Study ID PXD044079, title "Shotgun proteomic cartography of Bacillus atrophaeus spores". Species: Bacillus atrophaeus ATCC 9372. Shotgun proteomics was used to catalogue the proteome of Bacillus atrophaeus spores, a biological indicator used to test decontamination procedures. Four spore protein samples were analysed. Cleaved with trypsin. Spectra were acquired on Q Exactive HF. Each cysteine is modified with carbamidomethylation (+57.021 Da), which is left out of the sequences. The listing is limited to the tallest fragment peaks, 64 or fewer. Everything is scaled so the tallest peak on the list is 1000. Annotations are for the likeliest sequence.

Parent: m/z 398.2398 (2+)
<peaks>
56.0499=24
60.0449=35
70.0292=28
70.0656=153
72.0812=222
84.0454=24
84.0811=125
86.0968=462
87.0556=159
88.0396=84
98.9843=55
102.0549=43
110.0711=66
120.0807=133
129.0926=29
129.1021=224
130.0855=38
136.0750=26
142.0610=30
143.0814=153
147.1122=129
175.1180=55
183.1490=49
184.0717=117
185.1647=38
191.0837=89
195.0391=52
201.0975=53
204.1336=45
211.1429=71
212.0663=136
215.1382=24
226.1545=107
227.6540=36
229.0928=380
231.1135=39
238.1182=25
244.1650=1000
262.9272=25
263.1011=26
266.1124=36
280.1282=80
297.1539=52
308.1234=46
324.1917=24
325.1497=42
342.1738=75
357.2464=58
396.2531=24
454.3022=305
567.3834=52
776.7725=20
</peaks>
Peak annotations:
ion	m/z
y1	147.1122
y2	244.1650
y3	357.2464
y4	454.3022
y4^2	227.6540
y5	567.3834
b2	229.0928
b3	342.1738
y1-H2O	129.1021
y1-NH3	130.0855
y2-H2O	226.1545
b2-NH3	212.0663
b3-NH3	325.1497
a1	87.0556
a2	201.0975
int IP-CO	183.1490
int IP	211.1429
imm. P	70.0656
imm. K-NH3	84.0811
imm. L/I	86.0968
Candidates:
- NNIPIPK	99%
Precursor error: +0.0 ppm
Intensity explained: 67%
Protein's organism: Bacillus atrophaeus
Precursor neutral mass: 794.465 Da
Residues whose order the peaks leave open: none